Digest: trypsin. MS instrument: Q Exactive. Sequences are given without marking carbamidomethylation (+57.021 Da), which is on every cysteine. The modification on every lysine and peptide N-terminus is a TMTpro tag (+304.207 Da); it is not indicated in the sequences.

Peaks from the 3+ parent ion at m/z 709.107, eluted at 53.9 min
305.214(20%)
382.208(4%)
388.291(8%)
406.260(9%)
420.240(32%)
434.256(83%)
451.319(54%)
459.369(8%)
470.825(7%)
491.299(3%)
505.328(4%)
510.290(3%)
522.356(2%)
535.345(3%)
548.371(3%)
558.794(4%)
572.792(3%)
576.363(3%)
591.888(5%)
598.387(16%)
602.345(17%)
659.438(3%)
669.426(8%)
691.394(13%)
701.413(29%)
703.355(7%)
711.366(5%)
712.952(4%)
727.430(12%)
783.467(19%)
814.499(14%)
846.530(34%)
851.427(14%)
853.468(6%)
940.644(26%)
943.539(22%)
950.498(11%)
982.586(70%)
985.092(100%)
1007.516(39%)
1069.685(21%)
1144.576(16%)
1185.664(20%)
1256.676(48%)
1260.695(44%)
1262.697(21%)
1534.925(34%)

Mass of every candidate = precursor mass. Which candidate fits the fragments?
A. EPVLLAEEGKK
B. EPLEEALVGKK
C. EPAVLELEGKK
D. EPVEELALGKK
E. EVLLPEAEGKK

EPAVLELEGKK (C). b and y ions matched to peaks: 8 for A, 6 for B, 14 for C, 6 for D and 8 for E.

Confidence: firm
Annotated peaks: 305.214 (intact tag), 406.260 (a1+), 434.256 (b1+), 451.319 (y1+), 470.825 (y3++), 510.290 (int PAVLE), 535.345 (y4++), 591.888 (y5++), 602.345 (b3+), 701.413 (b4+), 712.952 (y7++), 814.499 (b5+), 846.530 (y10++), 940.644 (y3+), 943.539 (b6+), 1069.685 (y4+), 1185.664 (b8+)